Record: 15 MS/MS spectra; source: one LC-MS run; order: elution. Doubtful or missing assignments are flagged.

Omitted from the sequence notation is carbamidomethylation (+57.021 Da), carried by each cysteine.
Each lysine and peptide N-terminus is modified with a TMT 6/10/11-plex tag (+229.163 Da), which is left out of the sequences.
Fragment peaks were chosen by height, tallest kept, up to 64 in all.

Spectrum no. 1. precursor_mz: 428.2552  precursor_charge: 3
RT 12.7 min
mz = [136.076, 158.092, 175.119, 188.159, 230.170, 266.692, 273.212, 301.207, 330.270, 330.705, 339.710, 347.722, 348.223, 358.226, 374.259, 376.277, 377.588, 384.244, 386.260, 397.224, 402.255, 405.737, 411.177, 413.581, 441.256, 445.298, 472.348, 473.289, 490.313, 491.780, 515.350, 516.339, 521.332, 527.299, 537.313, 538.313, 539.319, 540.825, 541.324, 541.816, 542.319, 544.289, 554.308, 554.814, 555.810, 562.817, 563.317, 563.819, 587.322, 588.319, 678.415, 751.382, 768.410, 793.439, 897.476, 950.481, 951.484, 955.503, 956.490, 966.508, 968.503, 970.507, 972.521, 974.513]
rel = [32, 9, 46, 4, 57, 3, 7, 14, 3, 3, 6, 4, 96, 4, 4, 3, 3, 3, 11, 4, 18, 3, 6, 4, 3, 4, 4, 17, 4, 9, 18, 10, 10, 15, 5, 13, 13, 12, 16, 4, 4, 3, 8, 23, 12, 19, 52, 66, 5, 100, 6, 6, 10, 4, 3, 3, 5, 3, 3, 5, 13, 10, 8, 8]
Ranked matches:
1. ATADYKR	almost certain, 99%
Chemical formula: C51[13C]8H97N13[15N]2O16; Intensity explained: 54%; Order not shown by the fragments: none
Ion assignments: 175.119: y(1), 266.692: y(2)²⁺, 348.223: y(3)²⁺, 405.737: y(4)²⁺, 441.256: y(5)²⁺, 491.780: y(6)²⁺, 301.207: b(1), 402.255: b(2), 473.289: b(3), 588.319: b(4), 751.382: b(5), 158.092: y(1)-NH3, 515.350: y(2)-NH3, 678.415: y(3)-NH3, 339.710: y(3)-NH3²⁺, 793.439: y(4)-NH3, 397.224: y(4)-NH3²⁺, 384.244: b(2)-H2O, 273.212: a(1), 374.259: a(2), 445.298: a(3), 521.332: internal YK, 136.076: Imm-Y, 230.170: tag ion

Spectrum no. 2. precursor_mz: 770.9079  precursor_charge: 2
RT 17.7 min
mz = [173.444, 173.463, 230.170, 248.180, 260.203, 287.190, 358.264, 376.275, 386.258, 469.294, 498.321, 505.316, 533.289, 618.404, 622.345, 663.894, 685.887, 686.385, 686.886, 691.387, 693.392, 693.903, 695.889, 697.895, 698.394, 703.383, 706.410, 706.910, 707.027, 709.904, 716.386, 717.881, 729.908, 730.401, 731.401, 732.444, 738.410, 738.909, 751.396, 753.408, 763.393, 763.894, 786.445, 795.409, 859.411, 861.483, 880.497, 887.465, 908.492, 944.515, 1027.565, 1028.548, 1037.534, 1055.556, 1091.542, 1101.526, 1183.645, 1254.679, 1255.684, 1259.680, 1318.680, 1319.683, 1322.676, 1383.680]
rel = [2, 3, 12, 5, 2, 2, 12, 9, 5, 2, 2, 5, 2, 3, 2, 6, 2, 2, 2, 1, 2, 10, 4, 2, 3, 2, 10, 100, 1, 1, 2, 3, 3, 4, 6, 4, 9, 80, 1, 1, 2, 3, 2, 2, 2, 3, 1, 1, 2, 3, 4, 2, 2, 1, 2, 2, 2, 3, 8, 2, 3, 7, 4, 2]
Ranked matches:
1. GVM(ox)M(ox)ENIEK	highly likely, 90%
Chemical formula: C59[13C]8H115N13[15N]2O21S2; Intensity explained: 36%; Order not shown by the fragments: none
Ion assignments: 376.275: y(1), 505.316: y(2), 618.404: y(3), 732.444: y(4), 861.483: y(5), 287.190: b(1), 386.258: b(2), 533.289: b(3), 944.515: y(6)-CH4SO, 469.294: b(3)-CH4SO, 859.411: b(6)-CH4SO, 358.264: a(2), 738.909: parent-CH4SO²⁺, 230.170: tag ion

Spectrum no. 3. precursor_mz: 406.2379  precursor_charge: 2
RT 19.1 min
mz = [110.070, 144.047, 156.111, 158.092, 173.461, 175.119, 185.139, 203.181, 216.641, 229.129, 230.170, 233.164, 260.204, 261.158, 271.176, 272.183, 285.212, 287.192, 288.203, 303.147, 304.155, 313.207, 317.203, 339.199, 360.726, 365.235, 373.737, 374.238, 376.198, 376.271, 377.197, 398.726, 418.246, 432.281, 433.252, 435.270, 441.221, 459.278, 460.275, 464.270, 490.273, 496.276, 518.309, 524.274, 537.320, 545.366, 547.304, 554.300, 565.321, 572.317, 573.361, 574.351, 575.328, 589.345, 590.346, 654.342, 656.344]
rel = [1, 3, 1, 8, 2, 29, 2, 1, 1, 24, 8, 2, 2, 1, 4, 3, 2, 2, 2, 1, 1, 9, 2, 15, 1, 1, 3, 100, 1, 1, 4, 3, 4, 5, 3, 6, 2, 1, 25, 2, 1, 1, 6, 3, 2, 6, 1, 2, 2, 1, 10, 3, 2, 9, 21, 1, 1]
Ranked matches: no peptide assigned

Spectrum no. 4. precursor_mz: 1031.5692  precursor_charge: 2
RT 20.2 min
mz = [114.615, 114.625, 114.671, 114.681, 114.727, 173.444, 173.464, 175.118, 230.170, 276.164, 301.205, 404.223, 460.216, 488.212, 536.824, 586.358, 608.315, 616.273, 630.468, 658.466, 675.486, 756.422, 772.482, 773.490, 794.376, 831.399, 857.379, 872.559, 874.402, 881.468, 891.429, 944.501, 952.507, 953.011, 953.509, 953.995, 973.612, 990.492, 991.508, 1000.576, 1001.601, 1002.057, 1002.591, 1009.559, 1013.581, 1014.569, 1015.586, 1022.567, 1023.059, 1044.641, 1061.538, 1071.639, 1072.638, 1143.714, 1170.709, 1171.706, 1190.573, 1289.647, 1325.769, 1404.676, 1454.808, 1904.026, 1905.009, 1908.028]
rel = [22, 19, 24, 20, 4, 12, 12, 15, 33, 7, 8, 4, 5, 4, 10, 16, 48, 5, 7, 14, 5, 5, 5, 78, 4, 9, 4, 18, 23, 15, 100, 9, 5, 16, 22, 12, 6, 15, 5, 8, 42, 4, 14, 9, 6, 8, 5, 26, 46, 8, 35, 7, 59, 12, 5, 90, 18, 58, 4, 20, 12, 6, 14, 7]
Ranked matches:
1. AKDVEAVPGEGFQTR	almost certain, 99%
Chemical formula: C85[13C]8H150N22[15N]2O28; Intensity explained: 74%; Order not shown by the fragments: none
Ion assignments: 175.118: y(1), 276.164: y(2), 404.223: y(3), 608.315: y(5), 794.376: y(7), 891.429: y(8), 990.492: y(9), 1061.538: y(10), 1190.573: y(11), 1289.647: y(12), 1404.676: y(13), 881.468: y(14)²⁺, 301.205: b(1), 658.466: b(2), 773.490: b(3), 872.559: b(4), 1001.601: b(5), 1072.638: b(6), 1171.706: b(7), 586.358: b(7)²⁺, 1325.769: b(9), 1454.808: b(10), 756.422: b(11)²⁺, 944.501: b(14)²⁺, 874.402: y(8)-NH3, 630.468: a(2), 973.612: a(5), 1044.641: a(6), 1143.714: a(7), 1022.567: parent-H2O²⁺, 1023.059: parent-NH3²⁺, 488.212: internal PGEGF, 616.273: internal PGEGFQ, 230.170: tag ion

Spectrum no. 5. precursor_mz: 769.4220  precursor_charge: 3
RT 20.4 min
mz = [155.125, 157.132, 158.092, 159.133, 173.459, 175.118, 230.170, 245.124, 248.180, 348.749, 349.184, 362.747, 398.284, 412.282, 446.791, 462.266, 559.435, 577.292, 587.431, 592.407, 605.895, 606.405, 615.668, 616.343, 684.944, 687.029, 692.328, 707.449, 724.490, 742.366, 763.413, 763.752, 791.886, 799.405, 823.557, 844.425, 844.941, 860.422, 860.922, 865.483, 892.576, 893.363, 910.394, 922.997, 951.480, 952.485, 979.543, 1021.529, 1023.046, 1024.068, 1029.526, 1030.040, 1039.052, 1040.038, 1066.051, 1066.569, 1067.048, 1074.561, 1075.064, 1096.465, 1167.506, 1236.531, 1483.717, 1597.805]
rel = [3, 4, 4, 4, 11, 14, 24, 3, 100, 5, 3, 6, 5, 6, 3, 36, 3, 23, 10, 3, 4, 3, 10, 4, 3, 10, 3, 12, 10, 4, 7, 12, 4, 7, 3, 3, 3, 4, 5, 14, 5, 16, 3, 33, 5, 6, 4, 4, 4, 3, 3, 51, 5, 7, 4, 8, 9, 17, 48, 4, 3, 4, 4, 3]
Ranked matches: none found

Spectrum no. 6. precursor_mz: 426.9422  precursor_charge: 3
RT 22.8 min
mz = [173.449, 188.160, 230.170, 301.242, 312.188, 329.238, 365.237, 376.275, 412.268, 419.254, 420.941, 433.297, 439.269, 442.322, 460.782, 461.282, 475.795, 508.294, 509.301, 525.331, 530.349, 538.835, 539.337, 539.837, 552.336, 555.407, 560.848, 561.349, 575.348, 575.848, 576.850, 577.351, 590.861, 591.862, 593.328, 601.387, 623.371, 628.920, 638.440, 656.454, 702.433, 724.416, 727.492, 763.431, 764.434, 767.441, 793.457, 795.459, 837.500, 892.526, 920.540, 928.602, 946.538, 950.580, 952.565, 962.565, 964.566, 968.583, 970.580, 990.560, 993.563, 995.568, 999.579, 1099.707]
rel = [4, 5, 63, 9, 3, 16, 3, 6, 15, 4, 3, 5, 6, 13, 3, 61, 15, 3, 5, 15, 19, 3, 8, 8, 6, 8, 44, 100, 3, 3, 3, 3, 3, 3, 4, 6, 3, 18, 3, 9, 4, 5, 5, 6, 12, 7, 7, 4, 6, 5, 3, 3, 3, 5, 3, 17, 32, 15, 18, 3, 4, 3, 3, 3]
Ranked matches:
1. VLLFNSK	about even, 55%
Ion assignments: 376.275: y(1), 577.351: y(3), 724.416: y(4), 837.500: y(5), 419.254: y(5)²⁺, 950.580: y(6), 475.795: y(6)²⁺, 329.238: b(1), 442.322: b(2), 555.407: b(3), 301.242: a(1), 420.941: parent-H2O³⁺, 230.170: tag ion

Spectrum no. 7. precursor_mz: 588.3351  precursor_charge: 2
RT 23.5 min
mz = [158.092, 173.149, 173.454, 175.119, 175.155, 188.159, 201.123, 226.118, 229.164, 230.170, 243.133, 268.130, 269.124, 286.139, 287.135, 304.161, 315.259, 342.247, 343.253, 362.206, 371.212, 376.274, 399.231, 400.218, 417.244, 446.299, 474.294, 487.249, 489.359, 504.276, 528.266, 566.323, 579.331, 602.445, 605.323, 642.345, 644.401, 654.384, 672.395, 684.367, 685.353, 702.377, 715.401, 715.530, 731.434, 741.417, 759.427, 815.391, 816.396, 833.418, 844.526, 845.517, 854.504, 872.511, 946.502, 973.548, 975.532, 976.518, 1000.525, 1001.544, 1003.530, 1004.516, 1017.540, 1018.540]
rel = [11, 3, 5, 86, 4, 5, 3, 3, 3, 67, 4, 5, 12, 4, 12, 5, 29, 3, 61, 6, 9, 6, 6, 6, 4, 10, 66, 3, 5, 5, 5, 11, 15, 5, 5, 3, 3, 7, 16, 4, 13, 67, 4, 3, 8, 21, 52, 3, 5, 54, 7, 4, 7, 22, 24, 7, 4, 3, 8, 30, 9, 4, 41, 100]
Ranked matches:
1. LMPTSLER	almost certain, 99%
Chemical formula: C48[13C]4H91N12[15N]O15S; Intensity explained: 70%; Order not shown by the fragments: none
Ion assignments: 175.119: y(1), 304.161: y(2), 417.244: y(3), 504.276: y(4), 605.323: y(5), 702.377: y(6), 833.418: y(7), 343.253: b(1), 474.294: b(2), 672.395: b(4), 759.427: b(5), 872.511: b(6), 1001.544: b(7), 158.092: y(1)-NH3, 287.135: y(2)-NH3, 399.231: y(3)-H2O, 400.218: y(3)-NH3, 487.249: y(4)-NH3, 684.367: y(6)-H2O, 685.353: y(6)-NH3, 816.396: y(7)-NH3, 654.384: b(4)-H2O, 741.417: b(5)-H2O, 854.504: b(6)-H2O, 315.259: a(1), 446.299: a(2), 644.401: a(4), 731.434: a(5), 579.331: parent-H2O²⁺, 201.123: internal SL, 243.133: internal LE, 268.130: internal PTS-H2O, 286.139: internal PTS, 528.266: internal PTSLE, 230.170: tag ion

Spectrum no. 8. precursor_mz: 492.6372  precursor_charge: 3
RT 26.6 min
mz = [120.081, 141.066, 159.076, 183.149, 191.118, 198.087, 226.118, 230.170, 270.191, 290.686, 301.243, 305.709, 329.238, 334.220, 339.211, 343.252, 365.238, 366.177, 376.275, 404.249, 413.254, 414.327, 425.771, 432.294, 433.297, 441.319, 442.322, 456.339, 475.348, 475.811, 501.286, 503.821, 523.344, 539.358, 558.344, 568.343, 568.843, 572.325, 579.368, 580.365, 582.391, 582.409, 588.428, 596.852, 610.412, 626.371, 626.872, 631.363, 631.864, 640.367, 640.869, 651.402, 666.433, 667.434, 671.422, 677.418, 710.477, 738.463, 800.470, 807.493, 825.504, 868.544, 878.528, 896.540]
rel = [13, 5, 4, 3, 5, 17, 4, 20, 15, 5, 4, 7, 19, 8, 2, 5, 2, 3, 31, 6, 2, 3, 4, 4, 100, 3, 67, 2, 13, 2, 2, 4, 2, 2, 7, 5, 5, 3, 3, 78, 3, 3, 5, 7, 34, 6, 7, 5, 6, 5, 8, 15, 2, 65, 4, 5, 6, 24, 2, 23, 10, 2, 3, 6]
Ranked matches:
1. VIPAGASAFGK	almost certain, 99%
Chemical formula: C63[13C]8H116N14[15N]2O17; Intensity explained: 72%; Order not shown by the fragments: P3-A4
Ion assignments: 376.275: y(1), 433.297: y(2), 580.365: y(3), 290.686: y(3)²⁺, 651.402: y(4), 329.238: b(1), 442.322: b(2), 610.412: b(4), 667.434: b(5), 738.463: b(6), 825.504: b(7), 896.540: b(8), 807.493: b(7)-H2O, 878.528: b(8)-H2O, 301.243: a(1), 414.327: a(2), 710.477: a(6), 868.544: a(8), 141.066: internal AS-H2O, 159.076: internal AS, 226.118: internal PAG, 120.081: Imm-F, 230.170: tag ion

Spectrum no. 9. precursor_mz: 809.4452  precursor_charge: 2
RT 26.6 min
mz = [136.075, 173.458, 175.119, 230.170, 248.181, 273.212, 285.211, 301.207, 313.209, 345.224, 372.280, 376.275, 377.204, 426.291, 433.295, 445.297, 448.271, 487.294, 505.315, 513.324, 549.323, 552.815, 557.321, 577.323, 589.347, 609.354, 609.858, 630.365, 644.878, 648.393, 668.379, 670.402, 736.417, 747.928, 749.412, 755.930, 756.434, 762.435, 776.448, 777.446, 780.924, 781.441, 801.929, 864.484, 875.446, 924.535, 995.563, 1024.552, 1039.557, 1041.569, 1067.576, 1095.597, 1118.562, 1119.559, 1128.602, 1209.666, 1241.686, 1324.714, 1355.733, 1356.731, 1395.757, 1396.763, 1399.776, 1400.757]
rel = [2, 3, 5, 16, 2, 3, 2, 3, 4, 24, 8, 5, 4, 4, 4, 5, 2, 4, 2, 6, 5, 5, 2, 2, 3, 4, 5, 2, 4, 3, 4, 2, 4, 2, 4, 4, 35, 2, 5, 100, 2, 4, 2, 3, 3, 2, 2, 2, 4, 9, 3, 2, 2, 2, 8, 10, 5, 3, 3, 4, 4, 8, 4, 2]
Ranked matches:
1. M(ox)ISPSNIAVDIGR	almost certain, 99%
Chemical formula: C66[13C]4H121N18[15N]O22S; Intensity explained: 51%; Order not shown by the fragments: P4-N6, I7-D10, I11-G12
Ion assignments: 175.119: y(1), 345.224: y(3), 1041.569: y(10), 1128.602: y(11), 1241.686: y(12), 377.204: b(1), 577.323: b(3), 875.446: b(6), 1024.552: y(10)-NH3, 426.291: b(2)-CH4SO, 513.324: b(3)-CH4SO, 924.535: b(7)-CH4SO, 1209.666: b(10)-CH4SO, 549.323: a(3), 777.446: parent-CH4SO²⁺, 230.170: tag ion

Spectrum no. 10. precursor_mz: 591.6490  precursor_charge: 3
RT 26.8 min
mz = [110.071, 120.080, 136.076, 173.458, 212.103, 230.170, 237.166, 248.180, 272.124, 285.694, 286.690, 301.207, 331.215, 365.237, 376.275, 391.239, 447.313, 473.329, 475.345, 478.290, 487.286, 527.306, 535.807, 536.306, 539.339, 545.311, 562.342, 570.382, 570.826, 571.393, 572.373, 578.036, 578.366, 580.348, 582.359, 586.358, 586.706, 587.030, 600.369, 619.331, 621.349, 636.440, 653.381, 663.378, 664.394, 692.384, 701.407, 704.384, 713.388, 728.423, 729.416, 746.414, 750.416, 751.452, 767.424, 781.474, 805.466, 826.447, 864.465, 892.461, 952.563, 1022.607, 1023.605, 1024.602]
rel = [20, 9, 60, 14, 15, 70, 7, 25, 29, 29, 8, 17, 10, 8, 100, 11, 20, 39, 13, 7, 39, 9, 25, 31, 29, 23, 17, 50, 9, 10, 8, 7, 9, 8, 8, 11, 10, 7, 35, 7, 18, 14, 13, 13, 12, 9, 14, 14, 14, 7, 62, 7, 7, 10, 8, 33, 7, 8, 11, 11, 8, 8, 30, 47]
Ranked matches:
1. AWIEYNNNYK	almost certain, 99%
Chemical formula: C77[13C]8H123N17[15N]2O22; Intensity explained: 36%; Order not shown by the fragments: Y5-N6
Ion assignments: 376.275: y(1), 539.339: y(2), 653.381: y(3), 767.424: y(4), 301.207: b(1), 487.286: b(2), 600.369: b(3), 729.416: b(4), 582.359: b(3)-H2O, 572.373: a(3), 136.076: Imm-Y, 230.170: tag ion

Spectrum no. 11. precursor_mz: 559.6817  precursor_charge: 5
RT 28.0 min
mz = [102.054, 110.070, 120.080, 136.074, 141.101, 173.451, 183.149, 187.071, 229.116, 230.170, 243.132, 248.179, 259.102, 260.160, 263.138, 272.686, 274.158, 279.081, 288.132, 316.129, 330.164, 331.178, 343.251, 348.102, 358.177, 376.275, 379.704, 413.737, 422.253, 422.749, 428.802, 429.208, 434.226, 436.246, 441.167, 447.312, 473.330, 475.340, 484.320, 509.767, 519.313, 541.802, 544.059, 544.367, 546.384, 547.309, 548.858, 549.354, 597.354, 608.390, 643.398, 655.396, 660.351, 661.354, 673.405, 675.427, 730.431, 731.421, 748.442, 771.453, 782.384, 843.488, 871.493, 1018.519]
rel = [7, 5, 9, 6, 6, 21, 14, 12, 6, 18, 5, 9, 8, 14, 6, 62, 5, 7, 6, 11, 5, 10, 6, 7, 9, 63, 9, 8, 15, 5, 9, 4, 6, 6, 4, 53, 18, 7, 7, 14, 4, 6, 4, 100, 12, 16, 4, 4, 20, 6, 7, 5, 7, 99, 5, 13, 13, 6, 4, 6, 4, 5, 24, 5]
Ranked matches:
1. M(ox)GINPIM(ox)MSAGELESGNAGEPAK	highly likely, 90%
Chemical formula: C111[13C]8H198N28[15N]2O40S3; Intensity explained: 62%; Order not shown by the fragments: M1-G2, P5-I6, M8-A18
Ion assignments: 376.275: y(1), 447.312: y(2), 544.367: y(3), 272.686: y(3)²⁺, 673.405: y(4), 730.431: y(5), 434.226: b(2), 547.309: b(3), 661.354: b(4), 871.493: b(6), 1018.519: b(7), 655.396: y(4)-H2O, 597.354: b(4)-CH4SO, 519.313: a(3), 187.071: internal GE, 243.132: internal EL, 259.102: internal SGN, 279.081: internal M(ox)M, 330.164: internal LES, 358.177: internal PIM(ox), 102.054: Imm-E, 230.170: tag ion

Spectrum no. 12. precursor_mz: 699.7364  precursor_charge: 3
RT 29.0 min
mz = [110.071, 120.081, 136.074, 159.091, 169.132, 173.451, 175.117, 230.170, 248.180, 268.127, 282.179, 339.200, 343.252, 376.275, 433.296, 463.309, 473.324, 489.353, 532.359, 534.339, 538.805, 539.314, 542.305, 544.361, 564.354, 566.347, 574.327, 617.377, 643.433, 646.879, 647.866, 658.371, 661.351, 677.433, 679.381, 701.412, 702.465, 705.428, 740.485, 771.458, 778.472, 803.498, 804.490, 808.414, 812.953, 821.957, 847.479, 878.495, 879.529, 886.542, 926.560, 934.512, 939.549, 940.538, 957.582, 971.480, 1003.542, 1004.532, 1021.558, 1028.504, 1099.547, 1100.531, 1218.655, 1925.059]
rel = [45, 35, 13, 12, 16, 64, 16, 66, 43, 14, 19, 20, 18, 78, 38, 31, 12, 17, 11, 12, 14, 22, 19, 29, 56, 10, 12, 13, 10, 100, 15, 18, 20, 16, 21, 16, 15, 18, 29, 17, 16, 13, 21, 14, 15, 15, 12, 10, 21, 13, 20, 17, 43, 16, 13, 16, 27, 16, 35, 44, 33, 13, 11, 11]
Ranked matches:
1. IWELPAHAM(ox)TGLVGK	almost certain, 99%
Chemical formula: C91[13C]8H159N21[15N]2O24S; Intensity explained: 27%; Order not shown by the fragments: W2-E3, P5-A6, M9-T10, G11-L12
Ion assignments: 376.275: y(1), 433.296: y(2), 532.359: y(3), 702.465: y(5), 343.252: b(1), 658.371: b(3), 771.458: b(4), 939.549: b(6), 538.805: b(7)²⁺, 574.327: b(8)²⁺, 282.179: internal LPA, 110.071: Imm-H, 159.091: Imm-W, 230.170: tag ion

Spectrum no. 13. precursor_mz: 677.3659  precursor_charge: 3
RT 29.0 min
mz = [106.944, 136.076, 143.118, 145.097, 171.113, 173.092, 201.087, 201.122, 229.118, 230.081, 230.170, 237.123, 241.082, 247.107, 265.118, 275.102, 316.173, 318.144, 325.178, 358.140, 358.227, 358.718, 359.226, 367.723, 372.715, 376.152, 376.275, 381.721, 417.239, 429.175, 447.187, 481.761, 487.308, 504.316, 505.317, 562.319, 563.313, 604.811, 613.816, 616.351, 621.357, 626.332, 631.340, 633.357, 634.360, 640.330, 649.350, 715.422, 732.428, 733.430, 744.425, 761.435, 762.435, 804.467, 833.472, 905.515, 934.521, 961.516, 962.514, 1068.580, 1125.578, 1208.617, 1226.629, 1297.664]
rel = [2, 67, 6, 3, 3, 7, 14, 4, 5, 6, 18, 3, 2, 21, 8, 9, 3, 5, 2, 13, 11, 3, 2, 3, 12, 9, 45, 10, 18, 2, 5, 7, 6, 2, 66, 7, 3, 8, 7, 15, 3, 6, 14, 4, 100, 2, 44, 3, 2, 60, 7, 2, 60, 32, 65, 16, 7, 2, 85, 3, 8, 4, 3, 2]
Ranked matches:
1. QFGSLAEYTAVEEK	almost certain, 99%
Chemical formula: C86[13C]8H146N18[15N]2O29; Intensity explained: 85%; Order not shown by the fragments: F2-G3
Ion assignments: 376.275: y(1), 505.317: y(2), 634.360: y(3), 733.430: y(4), 804.467: y(5), 905.515: y(6), 1068.580: y(7), 358.227: b(1), 562.319: b(3), 649.350: b(4), 762.435: b(5), 833.472: b(6), 962.514: b(7), 1125.578: b(8), 1226.629: b(9), 1297.664: b(10), 487.308: y(2)-H2O, 616.351: y(3)-H2O, 715.422: y(4)-H2O, 631.340: b(4)-H2O, 744.425: b(5)-H2O, 1208.617: b(9)-H2O, 621.357: a(4), 934.521: a(7), 143.118: internal AV-CO, 145.097: internal TA-CO, 171.113: internal AV, 173.092: internal TA, 201.087: internal AE, 201.122: internal SL, 229.118: internal VE, 237.123: internal YT-CO, 247.107: internal YT-H2O, 265.118: internal YT, 136.076: Imm-Y, 230.170: tag ion

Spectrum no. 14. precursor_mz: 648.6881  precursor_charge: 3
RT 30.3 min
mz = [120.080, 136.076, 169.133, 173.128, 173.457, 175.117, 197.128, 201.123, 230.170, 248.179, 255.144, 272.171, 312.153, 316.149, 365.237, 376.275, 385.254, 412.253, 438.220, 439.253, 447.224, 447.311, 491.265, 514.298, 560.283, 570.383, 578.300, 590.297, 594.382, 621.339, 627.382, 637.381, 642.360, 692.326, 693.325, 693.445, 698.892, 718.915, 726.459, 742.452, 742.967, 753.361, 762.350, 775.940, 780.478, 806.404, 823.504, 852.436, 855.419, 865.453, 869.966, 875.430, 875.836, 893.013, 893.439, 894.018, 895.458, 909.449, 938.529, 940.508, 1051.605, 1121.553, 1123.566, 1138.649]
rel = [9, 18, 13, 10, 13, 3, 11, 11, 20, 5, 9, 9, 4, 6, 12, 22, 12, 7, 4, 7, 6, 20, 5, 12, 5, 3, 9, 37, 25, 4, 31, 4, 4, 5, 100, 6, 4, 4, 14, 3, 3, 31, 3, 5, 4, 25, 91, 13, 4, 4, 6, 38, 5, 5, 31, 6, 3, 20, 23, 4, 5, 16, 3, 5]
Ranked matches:
1. SSSSDISIDPVIELPR	almost certain, 99%
Chemical formula: C81[13C]4H143N20[15N]O30; Intensity explained: 62%; Order not shown by the fragments: S1-S3
Ion assignments: 175.117: y(1), 272.171: y(2), 385.254: y(3), 514.298: y(4), 627.382: y(5), 726.459: y(6), 823.504: y(7), 412.253: y(7)²⁺, 938.529: y(8), 1051.605: y(9), 1138.649: y(10), 491.265: b(3), 578.300: b(4), 693.325: b(5), 806.404: b(6), 893.439: b(7), 1121.553: b(9), 255.144: y(2)-NH3, 560.283: b(4)-H2O, 875.430: b(7)-H2O, 169.133: internal PV-CO, 173.128: internal IS-CO, 197.128: internal PV, 201.123: internal IS, 312.153: internal DPV, 316.149: internal SDI, 439.253: internal PVIE, 230.170: tag ion

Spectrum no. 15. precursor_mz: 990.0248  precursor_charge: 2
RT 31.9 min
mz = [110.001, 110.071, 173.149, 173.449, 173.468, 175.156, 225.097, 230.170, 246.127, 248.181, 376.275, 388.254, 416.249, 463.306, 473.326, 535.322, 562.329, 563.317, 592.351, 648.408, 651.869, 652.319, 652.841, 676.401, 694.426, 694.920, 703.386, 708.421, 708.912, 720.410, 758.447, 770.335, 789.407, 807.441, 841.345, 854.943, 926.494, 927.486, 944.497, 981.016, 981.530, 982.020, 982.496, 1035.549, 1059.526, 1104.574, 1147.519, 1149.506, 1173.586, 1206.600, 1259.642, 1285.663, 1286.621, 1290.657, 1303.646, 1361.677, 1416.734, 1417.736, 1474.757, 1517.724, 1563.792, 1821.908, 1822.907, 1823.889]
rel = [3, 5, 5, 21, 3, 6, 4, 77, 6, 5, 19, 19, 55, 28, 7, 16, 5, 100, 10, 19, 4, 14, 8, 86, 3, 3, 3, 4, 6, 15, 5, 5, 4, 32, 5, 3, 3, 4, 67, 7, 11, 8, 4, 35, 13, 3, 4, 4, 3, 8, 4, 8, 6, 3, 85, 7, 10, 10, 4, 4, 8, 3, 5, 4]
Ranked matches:
1. WFLPFDHSQESK	almost certain, 99%
Chemical formula: C88[13C]8H137N19[15N]2O24; Intensity explained: 80%; Order not shown by the fragments: none
Ion assignments: 376.275: y(1), 463.306: y(2), 592.351: y(3), 720.410: y(4), 807.441: y(5), 944.497: y(6), 1059.526: y(7), 1206.600: y(8), 1303.646: y(9), 652.319: y(9)²⁺, 1416.734: y(10), 1563.792: y(11), 416.249: b(1), 563.317: b(2), 676.401: b(3), 1035.549: b(6), 1259.642: b(8), 703.386: y(4)-NH3, 926.494: y(6)-H2O, 1286.621: y(9)-NH3, 388.254: a(1), 535.322: a(2), 648.408: a(3), 981.016: parent-H2O²⁺, 225.097: internal HS, 110.071: Imm-H, 230.170: tag ion, 1417.736: y(10) iso1

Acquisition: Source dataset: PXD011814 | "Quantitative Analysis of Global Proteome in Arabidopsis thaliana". The sample was obtained from Arabidopsis thaliana. Quantitative proteomics of Arabidopsis thaliana seedlings comparing the gr1 mutant with wild type. Samples were TMT 6-plex labelled, pooled and fractionated by high pH reverse-phase HPLC, so each run is one fraction of the mixed sample. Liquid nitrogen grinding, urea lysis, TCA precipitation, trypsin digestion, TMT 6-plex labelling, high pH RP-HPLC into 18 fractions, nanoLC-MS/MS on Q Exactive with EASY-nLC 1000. Protein cleavage by trypsin. Instrument: Q Exactive; fragmentation: HCD.